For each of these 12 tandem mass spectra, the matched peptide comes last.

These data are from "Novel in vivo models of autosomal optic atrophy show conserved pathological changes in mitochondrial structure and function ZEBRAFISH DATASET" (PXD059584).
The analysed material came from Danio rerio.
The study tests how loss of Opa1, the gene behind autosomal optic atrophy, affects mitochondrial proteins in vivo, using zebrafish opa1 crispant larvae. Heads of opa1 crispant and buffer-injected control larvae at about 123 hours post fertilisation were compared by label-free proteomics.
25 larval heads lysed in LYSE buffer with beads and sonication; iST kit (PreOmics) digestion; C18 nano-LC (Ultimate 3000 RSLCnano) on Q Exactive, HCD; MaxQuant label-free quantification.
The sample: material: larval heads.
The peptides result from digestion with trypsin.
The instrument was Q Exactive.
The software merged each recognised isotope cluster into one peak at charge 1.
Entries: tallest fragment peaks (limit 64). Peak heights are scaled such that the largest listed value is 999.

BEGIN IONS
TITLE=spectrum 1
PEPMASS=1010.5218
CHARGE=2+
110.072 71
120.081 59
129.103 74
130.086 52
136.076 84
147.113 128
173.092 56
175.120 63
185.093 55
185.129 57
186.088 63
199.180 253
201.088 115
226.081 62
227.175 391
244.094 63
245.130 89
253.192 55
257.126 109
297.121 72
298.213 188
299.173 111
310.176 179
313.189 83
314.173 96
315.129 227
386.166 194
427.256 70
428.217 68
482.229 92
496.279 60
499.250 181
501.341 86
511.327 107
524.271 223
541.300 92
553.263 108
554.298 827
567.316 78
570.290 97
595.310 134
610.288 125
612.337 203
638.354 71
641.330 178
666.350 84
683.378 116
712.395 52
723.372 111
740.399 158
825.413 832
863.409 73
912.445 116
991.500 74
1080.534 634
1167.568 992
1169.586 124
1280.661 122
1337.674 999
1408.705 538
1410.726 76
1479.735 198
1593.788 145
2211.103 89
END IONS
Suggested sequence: ILAENAAGLSAPSPSSPFYK
Est. probability: 0.99
Chemical formula: C92H142N22O29
Fragment assignments: imm. F at 120.081 | y1-H2O at 129.103 | y1-NH3 at 130.086 | imm. Y at 136.076 | y1 at 147.113 | internal AE-CO at 173.092 | internal PS at 185.093 | internal LA at 185.129 | internal NA at 186.088 | a2 at 199.180 | internal AE at 201.088 | internal EN-H2O at 226.081 | b2 at 227.175 | internal EN at 244.094 | internal PF at 245.130 | internal NAA at 257.126 | internal AEN-H2O at 297.121 | b3 at 298.213 | y2 at 310.176 | internal AAGL at 313.189 | internal LAE at 314.173 | internal AEN at 315.129 | internal AENA at 386.166 | b4 at 427.256 | internal LAEN at 428.217 | b5-NH3 at 524.271 | b5 at 541.300 | internal PSPSSP at 553.263 | y4 at 554.298 | b6-NH3 at 595.310 | b6 at 612.337 | y5 at 641.330 | b7-NH3 at 666.350 | b7 at 683.378 | a8 at 712.395 | b8-NH3 at 723.372 | b8 at 740.399 | y7 at 825.413 | y8 at 912.445 | y9-H2O at 991.500 | y10 at 1080.534 | y11 at 1167.568 | y12 at 1280.661 | y13 at 1337.674 | y14 at 1408.705 | y15 at 1479.735 | y16 at 1593.788

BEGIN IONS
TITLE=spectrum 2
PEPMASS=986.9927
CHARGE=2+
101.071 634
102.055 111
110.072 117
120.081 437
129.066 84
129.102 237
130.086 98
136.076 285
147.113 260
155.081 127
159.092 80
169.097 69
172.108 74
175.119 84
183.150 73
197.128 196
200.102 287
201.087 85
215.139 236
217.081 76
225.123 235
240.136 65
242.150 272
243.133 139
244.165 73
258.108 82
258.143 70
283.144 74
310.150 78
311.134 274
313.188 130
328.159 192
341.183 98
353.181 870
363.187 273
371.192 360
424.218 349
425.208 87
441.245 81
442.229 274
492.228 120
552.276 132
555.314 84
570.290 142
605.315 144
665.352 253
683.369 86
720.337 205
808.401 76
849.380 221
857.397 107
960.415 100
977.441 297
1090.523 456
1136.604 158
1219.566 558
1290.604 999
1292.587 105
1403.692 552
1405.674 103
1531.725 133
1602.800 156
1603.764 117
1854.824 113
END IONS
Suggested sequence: ELQAQLAELQEDLESEK
Est. probability: 0.99
Chemical formula: C83H137N21O34
Fragment assignments: imm. Q at 101.071 | a1 at 102.055 | y1-H2O at 129.102 | y1-NH3 at 130.086 | y1 at 147.113 | internal QA-CO at 172.108 | internal QA at 200.102 | internal AE at 201.087 | a2 at 215.139 | internal ES at 217.081 | b2-H2O at 225.123 | internal LQ at 242.150 | b2 at 243.133 | internal QE at 258.108 | y2-H2O at 258.143 | internal LQA at 313.188 | internal QAQ at 328.159 | b3-H2O at 353.181 | y3 at 363.187 | b3 at 371.192 | b4-H2O at 424.218 | b4-NH3 at 425.208 | internal LQAQ at 441.245 | b4 at 442.229 | y4 at 492.228 | b5-H2O at 552.276 | b5 at 570.290 | y5 at 605.315 | b6-H2O at 665.352 | b6 at 683.369 | y6 at 720.337 | y7 at 849.380 | y8-NH3 at 960.415 | y8 at 977.441 | y9 at 1090.523 | y10 at 1219.566 | y11 at 1290.604 | y12 at 1403.692 | y13 at 1531.725 | y14 at 1602.800

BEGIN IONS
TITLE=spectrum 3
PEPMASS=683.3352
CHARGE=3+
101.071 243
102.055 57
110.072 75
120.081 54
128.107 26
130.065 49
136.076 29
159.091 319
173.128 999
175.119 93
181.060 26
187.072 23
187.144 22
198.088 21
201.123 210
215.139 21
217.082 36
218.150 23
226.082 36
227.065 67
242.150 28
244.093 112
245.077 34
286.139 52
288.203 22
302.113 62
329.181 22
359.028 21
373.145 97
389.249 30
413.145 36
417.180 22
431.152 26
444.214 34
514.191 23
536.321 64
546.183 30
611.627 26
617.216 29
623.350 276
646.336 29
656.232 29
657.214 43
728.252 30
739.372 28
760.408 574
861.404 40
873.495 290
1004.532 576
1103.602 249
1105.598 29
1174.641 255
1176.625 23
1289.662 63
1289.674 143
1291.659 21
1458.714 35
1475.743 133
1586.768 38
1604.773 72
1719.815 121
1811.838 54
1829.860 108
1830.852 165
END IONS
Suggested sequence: SLQDEWDAVMLHSFTLR
Est. probability: 0.99
Chemical formula: C91H138N24O28S
Fragment assignments: imm. Q at 101.071 | imm. E at 102.055 | imm. H at 110.072 | imm. F at 120.081 | imm. W at 159.091 | a2 at 173.128 | y1 at 175.119 | internal DA at 187.072 | internal TL-CO at 187.144 | b2 at 201.123 | internal TL at 215.139 | internal DE-CO at 217.082 | internal DE-H2O at 227.065 | internal LQ at 242.150 | internal QD at 244.093 | internal DE at 245.077 | internal DAV at 286.139 | y2 at 288.203 | internal WD at 302.113 | b3 at 329.181 | y3 at 389.249 | internal DEW-H2O at 413.145 | internal DAVM at 417.180 | internal DEW at 431.152 | b4 at 444.214 | y4 at 536.321 | internal DEWD at 546.183 | y5 at 623.350 | y6 at 760.408 | y7 at 873.495 | y8 at 1004.532 | y9 at 1103.602 | y10 at 1174.641 | y11 at 1289.662 | y12-NH3 at 1458.714 | y12 at 1475.743 | y13-H2O at 1586.768 | y13 at 1604.773 | y14 at 1719.815 | y15-H2O at 1829.860 | y15-NH3 at 1830.852

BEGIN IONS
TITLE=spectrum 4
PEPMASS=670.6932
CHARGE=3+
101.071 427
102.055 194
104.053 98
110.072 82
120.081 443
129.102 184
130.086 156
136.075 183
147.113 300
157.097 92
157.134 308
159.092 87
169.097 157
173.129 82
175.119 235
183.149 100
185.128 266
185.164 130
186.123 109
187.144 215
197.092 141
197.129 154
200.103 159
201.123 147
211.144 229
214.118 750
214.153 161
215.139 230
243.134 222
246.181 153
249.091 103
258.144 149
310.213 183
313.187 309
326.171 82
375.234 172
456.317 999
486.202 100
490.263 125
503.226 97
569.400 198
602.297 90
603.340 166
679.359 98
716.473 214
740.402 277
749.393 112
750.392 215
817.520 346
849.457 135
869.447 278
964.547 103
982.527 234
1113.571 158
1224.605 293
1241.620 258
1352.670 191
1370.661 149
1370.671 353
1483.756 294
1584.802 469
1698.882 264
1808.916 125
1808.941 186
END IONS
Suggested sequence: LAQLTLEQMLEHLDSLR
Est. probability: 0.99
Chemical formula: C87H148N24O28S
Fragment assignments: imm. Q at 101.071 | imm. E at 102.055 | imm. M at 104.053 | imm. H at 110.072 | a2 at 157.134 | y1 at 175.119 | b2 at 185.128 | b3 at 313.187 | y3 at 375.234 | y4 at 490.263 | y5 at 603.340 | y6 at 740.402 | y7 at 869.447 | y8 at 982.527 | y9 at 1113.571 | y10-NH3 at 1224.605 | y10 at 1241.620 | y11-H2O at 1352.670 | y11 at 1370.671 | y12 at 1483.756 | y13 at 1584.802 | y15-NH3 at 1808.916
Likely co-fragmented peptide: VNMTGVIETTM[+15.9949]TFLPLVK (3+, m/z 670.69): y1 at 147.113 | b2 at 214.118 | y2 at 246.181 | y4 at 456.317 | b5 at 503.226 | y5 at 569.400 | b6 at 602.297 | y6 at 716.473 | y7 at 817.520 | y8 at 964.547

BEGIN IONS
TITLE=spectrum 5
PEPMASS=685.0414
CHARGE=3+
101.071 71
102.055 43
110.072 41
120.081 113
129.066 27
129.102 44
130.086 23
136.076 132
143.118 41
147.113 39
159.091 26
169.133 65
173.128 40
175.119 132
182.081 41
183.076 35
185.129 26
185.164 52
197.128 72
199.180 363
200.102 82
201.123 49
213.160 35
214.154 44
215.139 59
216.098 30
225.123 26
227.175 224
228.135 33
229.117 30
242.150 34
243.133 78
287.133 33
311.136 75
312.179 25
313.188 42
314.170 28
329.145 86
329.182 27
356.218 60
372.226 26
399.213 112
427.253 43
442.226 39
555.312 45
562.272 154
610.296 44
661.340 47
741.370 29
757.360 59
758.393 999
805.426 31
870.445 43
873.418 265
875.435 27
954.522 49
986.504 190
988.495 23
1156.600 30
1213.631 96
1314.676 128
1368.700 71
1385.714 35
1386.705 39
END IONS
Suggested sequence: LLEAQIATGGIIDPVYSHR
Est. probability: 0.99
Chemical formula: C92H149N25O28
Fragment assignments: imm. Q at 101.071 | imm. E at 102.055 | imm. H at 110.072 | imm. Y at 136.076 | internal PV-CO at 169.133 | y1 at 175.119 | internal IA at 185.129 | internal PV at 197.128 | a2 at 199.180 | internal AQ at 200.102 | internal ID-CO at 201.123 | internal QI-CO at 214.154 | internal LE-CO at 215.139 | internal TGG at 216.098 | internal LE-H2O at 225.123 | b2 at 227.175 | internal GGI at 228.135 | internal ID at 229.117 | internal QI at 242.150 | internal LE at 243.133 | internal ATGG at 287.133 | internal EAQ-H2O at 311.136 | y2 at 312.179 | internal AQI at 313.188 | internal LEA at 314.170 | internal EAQ at 329.145 | internal TGGI at 329.182 | b3 at 356.218 | y3 at 399.213 | b4 at 427.253 | internal LEAQ at 442.226 | b5 at 555.312 | y4 at 562.272 | y5 at 661.340 | y6-NH3 at 741.370 | y6 at 758.393 | y15-NH3 2+ at 805.426 | y7 at 873.418 | b10 at 954.522 | y8 at 986.504 | y10 at 1156.600 | y11 at 1213.631 | y12 at 1314.676 | y13-NH3 at 1368.700 | y13 at 1385.714

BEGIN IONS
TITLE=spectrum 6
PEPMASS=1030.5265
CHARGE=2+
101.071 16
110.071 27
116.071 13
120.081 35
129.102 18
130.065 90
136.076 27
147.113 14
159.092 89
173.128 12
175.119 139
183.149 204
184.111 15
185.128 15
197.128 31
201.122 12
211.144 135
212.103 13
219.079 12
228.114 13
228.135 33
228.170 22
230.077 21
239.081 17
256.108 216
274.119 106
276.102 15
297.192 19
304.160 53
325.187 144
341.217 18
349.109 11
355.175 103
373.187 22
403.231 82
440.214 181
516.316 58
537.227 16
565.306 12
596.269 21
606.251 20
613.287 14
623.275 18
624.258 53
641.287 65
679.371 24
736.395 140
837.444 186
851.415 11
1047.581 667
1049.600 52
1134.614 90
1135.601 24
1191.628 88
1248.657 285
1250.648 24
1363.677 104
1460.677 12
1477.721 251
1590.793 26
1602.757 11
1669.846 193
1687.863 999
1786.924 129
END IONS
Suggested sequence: WSVPLNDGGSPITGYIVER
Est. probability: 0.99
Chemical formula: C93H142N24O29
Fragment assignments: imm. Y at 136.076 | imm. W at 159.092 | y1 at 175.119 | internal PL-CO at 183.149 | internal VP at 197.128 | internal PL at 211.144 | internal LN at 228.135 | internal ND at 230.077 | b2-H2O at 256.108 | b2 at 274.119 | y2 at 304.160 | internal PLN at 325.187 | b3-H2O at 355.175 | b3 at 373.187 | y3 at 403.231 | internal PLND at 440.214 | y4 at 516.316 | b5-H2O at 565.306 | y5 at 679.371 | y6 at 736.395 | y7 at 837.444 | b8-H2O at 851.415 | y9 at 1047.581 | y10 at 1134.614 | y11 at 1191.628 | y12 at 1248.657 | y13 at 1363.677 | y14-NH3 at 1460.677 | y14 at 1477.721 | y15 at 1590.793 | y16-H2O at 1669.846 | y16 at 1687.863 | y17 at 1786.924

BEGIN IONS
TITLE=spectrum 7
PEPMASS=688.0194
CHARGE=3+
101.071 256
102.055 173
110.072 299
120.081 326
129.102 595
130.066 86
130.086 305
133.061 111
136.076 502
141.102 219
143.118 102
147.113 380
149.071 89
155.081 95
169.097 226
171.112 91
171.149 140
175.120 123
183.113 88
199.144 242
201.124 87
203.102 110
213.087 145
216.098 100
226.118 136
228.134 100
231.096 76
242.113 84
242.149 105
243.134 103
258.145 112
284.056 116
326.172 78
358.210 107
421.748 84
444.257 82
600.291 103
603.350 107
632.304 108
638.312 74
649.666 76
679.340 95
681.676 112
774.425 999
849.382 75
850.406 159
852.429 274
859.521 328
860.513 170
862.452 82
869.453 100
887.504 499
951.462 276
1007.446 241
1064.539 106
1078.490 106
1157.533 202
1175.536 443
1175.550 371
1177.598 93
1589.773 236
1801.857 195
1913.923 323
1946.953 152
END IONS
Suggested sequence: SRLFVGNLPAGTTEEDVEK
Est. probability: 0.90
Chemical formula: C89H144N24O32
Fragment assignments: imm. E at 102.055 | imm. F at 120.081 | y1-H2O at 129.102 | y2-NH3 2+ at 130.066 | y1-NH3 at 130.086 | y1 at 147.113 | internal PAG at 226.118 | y2-H2O at 258.145 | b8 2+ at 444.257 | b5 at 603.350 | b7 at 774.425 | y7 at 849.382 | b8 at 887.504 | y9 at 1007.446 | y10 at 1078.490 | y11-H2O at 1157.533 | y11 at 1175.536 | y17-NH3 at 1801.857

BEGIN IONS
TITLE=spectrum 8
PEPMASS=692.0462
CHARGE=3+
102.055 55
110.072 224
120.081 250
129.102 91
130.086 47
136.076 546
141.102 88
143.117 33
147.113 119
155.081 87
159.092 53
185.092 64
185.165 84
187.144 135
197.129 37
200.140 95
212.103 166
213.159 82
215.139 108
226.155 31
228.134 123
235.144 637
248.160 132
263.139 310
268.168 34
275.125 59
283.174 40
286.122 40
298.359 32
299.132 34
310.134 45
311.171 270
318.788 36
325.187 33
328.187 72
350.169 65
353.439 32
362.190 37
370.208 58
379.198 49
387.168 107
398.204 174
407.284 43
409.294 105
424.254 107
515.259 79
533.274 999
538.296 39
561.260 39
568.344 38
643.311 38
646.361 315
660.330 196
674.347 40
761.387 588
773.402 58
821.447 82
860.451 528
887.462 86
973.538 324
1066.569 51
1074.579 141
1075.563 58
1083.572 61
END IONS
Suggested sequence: VYSPNVLNLTLVDLPGMTK
Est. probability: 0.99
Chemical formula: C94H156N22O28S
Fragment assignments: y1-H2O at 129.102 | y1-NH3 at 130.086 | imm. Y at 136.076 | y1 at 147.113 | internal PG at 155.081 | internal SP at 185.092 | internal VL-CO at 185.165 | internal LT-CO at 187.144 | internal LT-H2O at 197.129 | internal LN-CO at 200.140 | internal PN at 212.103 | internal VL at 213.159 | internal LT at 215.139 | internal LN at 228.134 | a2 at 235.144 | y2 at 248.160 | b2 at 263.139 | internal LPG at 268.168 | internal PGM at 286.122 | internal SPN at 299.132 | internal PNV at 311.171 | internal LVD at 328.187 | b3 at 350.169 | y3 at 379.198 | internal PGMT at 387.168 | internal SPNV at 398.204 | internal PNVL at 424.254 | y5-H2O at 515.259 | y5 at 533.274 | internal PNVLN at 538.296 | b5 at 561.260 | b6-NH3 at 643.311 | y6 at 646.361 | b6 at 660.330 | y7 at 761.387 | y8 at 860.451 | b8 at 887.462 | y9 at 973.538 | y10 at 1074.579 | b10-H2O at 1083.572

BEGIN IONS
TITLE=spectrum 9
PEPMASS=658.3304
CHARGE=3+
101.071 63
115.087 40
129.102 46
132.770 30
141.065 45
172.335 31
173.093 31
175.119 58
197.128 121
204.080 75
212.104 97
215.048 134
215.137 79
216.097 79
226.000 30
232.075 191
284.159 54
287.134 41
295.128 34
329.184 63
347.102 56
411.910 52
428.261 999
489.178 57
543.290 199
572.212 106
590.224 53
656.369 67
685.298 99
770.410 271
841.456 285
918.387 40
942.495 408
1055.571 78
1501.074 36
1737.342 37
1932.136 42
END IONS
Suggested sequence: AC[+57.0215]ADATLSQITANIDPVGR
Est. probability: 0.99
Chemical formula: C81H137N25O30S
Fragment assignments: imm. Q at 101.071 | internal AT at 173.093 | y1 at 175.119 | internal PV at 197.128 | a2 at 204.080 | internal TL at 215.137 | internal SQ at 216.097 | b2 at 232.075 | internal TAN at 287.134 | internal LSQ at 329.184 | internal C[+57.0215]AD at 347.102 | y4 at 428.261 | b5 at 489.178 | y5 at 543.290 | b6-H2O at 572.212 | b6 at 590.224 | y6 at 656.369 | b7-H2O at 685.298 | y7 at 770.410 | y8 at 841.456 | b9 at 918.387 | y9 at 942.495 | y10 at 1055.571

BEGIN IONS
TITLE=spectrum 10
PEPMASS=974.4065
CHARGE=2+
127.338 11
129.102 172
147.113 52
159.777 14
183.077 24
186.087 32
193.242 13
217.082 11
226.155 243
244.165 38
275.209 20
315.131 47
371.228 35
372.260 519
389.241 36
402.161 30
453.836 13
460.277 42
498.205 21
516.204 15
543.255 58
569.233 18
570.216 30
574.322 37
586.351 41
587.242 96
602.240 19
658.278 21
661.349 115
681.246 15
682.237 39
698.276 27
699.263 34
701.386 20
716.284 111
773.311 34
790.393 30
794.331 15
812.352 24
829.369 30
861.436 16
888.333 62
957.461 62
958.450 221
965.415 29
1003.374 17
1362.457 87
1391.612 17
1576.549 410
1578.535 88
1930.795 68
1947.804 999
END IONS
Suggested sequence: RAAEDDDDDEDDVDPKK
Est. probability: 0.99
Chemical formula: C76H118N22O38
Fragment assignments: y1-H2O at 129.102 | y1 at 147.113 | y2 at 275.209 | y3 at 372.260 | b5 at 543.255 | y5 at 586.351 | b6 at 658.278 | y6 at 701.386 | b7 at 773.311 | b8 at 888.333 | prec-H2O 2+ at 965.415 | b9 at 1003.374 | b12 at 1362.457 | b14 at 1576.549 | prec at 1947.804

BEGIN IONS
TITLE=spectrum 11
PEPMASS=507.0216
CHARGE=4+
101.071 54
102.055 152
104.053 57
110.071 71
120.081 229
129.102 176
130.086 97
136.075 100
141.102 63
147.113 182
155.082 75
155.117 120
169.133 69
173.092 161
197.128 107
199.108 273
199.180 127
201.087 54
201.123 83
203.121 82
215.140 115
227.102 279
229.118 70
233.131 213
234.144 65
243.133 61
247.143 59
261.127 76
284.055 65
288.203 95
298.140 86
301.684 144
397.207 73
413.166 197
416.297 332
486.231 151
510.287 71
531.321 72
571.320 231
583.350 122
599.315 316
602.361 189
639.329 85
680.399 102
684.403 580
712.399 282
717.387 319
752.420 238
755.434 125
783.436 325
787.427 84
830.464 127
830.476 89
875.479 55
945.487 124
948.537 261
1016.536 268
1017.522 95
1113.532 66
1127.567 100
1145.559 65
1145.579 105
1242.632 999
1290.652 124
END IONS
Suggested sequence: AEERLIAPEADLDADLRK
Est. probability: 0.99
Chemical formula: C86H145N25O31
Fragment assignments: imm. E at 102.055 | y1-H2O at 129.102 | y1-NH3 at 130.086 | y1 at 147.113 | a2 at 173.092 | internal PE-CO at 199.108 | b2 at 201.087 | internal DL-CO at 201.123 | internal PE at 227.102 | internal DL at 229.118 | internal APE at 298.140 | y5 2+ at 301.684 | internal PEAD at 413.166 | y3 at 416.297 | b4 at 486.231 | y4 at 531.321 | a5 at 571.320 | b5 at 599.315 | y5 at 602.361 | a6 at 684.403 | b6 at 712.399 | y6 at 717.387 | b7 at 783.436 | y7 at 830.476 | y9 at 1016.536 | y10-H2O at 1127.567 | y10 at 1145.579 | y11 at 1242.632

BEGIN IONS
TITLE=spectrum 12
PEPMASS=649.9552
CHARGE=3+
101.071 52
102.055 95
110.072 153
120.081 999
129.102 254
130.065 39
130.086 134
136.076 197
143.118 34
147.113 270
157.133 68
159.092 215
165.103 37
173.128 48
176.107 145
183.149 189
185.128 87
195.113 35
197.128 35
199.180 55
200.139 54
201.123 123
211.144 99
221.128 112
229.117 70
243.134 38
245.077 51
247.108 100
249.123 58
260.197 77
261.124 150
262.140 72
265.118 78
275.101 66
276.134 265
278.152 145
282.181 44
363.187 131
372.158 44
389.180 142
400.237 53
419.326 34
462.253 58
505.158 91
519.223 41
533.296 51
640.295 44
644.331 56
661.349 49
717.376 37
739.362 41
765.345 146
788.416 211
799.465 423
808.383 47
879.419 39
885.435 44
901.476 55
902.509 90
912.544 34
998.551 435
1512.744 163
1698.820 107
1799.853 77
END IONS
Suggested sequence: EYDDLIDEFM[+15.9949]QAVTDK
Est. probability: 0.90
Chemical formula: C84H126N18O33S
Fragment assignments: imm. Q at 101.071 | a1 at 102.055 | imm. F at 120.081 | y1-H2O at 129.102 | y1-NH3 at 130.086 | imm. Y at 136.076 | y1 at 147.113 | y2 at 262.140 | a2 at 265.118 | b2-H2O at 275.101 | y3 at 363.187 | y4 at 462.253 | b4-H2O at 505.158 | y5 at 533.296 | y6-NH3 at 644.331 | y6 at 661.349 | y7 at 808.383